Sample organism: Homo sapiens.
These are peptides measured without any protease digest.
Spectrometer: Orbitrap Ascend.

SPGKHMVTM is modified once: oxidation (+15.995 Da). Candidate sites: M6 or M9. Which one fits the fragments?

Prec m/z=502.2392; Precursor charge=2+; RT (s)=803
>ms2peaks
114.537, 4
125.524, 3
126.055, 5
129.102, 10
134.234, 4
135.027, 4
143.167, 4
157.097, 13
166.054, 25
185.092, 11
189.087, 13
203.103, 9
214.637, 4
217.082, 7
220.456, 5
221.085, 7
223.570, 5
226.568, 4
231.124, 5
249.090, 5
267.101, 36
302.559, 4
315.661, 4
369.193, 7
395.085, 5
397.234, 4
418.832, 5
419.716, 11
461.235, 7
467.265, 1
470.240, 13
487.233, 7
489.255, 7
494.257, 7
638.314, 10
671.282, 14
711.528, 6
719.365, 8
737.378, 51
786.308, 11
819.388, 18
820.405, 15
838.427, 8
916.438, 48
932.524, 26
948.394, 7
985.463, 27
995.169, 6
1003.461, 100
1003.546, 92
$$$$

Checked against y1 at 166.054, y2 at 267.101 and b7 at 737.378: M9 fits, no fit for M6. So it is M9: SPGKHMVTM[+15.9949].

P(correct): 99%
Labelled peaks:
mz,ion
157.097,a2
166.054,y1
185.092,b2
203.103,y2-CH4SO
249.090,y2-H2O
267.101,y2
369.193,b7++
419.716,b8++
470.240,parent-CH4SO++
489.255,b5-H2O
638.314,b6
719.365,b7-H2O
737.378,b7
819.388,y7
838.427,b8
916.438,y8